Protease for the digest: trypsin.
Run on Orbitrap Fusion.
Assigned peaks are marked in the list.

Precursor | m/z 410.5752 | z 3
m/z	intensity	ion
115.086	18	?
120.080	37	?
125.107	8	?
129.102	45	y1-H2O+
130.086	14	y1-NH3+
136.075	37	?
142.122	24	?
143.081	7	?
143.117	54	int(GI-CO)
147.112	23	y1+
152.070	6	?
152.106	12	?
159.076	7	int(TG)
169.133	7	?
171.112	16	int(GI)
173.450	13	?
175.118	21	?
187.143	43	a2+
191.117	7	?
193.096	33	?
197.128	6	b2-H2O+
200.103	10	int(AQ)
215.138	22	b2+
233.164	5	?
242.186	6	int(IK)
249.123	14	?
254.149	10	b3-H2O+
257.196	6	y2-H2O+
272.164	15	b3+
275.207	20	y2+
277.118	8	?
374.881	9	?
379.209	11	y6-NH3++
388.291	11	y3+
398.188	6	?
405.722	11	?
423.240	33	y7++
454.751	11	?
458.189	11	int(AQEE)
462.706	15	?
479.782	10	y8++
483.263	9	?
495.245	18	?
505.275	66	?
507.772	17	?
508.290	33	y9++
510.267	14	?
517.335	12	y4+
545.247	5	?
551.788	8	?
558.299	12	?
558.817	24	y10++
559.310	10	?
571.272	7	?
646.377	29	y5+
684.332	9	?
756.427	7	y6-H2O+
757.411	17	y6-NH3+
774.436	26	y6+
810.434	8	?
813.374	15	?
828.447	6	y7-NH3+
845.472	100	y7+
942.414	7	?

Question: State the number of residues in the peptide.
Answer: Number of residues: 11.

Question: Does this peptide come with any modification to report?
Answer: No modifications to list.

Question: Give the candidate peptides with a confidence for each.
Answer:
- LTGIAQEEIKK	very high

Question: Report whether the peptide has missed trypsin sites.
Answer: The sequence shows 1: after K10.

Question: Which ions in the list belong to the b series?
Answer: b2 and b3.

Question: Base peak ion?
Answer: m/z 845.472 is due to y7+, that is, the last 7 residues (AQEEIKK), charge 1+.